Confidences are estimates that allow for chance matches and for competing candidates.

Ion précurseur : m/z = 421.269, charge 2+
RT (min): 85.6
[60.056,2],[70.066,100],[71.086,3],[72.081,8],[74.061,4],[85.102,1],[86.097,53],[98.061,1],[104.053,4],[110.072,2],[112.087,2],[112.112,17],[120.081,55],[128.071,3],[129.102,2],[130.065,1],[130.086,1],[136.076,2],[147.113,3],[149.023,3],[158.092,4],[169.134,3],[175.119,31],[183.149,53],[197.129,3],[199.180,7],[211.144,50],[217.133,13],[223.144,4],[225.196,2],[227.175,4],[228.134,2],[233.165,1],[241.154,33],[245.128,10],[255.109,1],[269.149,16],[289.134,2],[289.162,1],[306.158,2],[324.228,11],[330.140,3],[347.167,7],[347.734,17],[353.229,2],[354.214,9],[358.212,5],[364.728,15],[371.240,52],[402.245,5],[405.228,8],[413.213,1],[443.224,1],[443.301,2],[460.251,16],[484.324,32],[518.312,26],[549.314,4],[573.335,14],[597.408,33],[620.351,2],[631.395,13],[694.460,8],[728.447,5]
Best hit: LPLLVMR
Confidence: fairly confident, 95%
Alternatives: n/a
Calculated monoisotopic mass: 840.5255 Da; Matched intensity: 50%; Protein match: Alkylglycerol monooxygenase (agmo, A0A8C4DGK2); Residues: 82-88; Order taken from the database: none
Peaks accounted for: {"70.066": "Imm-P", "72.081": "Imm-V", "86.097": "Imm-L/I", "104.053": "Imm-M", "112.087": "Imm-R-17", "158.092": "y(1)-17", "175.119": "y(1)", "183.149": "a(2)", "199.180": "int(LL-28)", "211.144": "b(2)", "227.175": "int(LL)", "289.134": "y(2)-17", "306.158": "y(2)", "324.228": "b(3)", "364.728": "y(6)^2+", "405.228": "y(3)", "518.312": "y(4)", "631.395": "y(5)", "728.447": "y(6)"}

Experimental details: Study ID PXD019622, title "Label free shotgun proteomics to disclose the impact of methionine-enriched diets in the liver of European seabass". The sample analysed here came from Dicentrarchus labrax. Conditions of this sample: material: liver; time: 85 days of feeding. Digestion: trypsin. MS used: Q Exactive.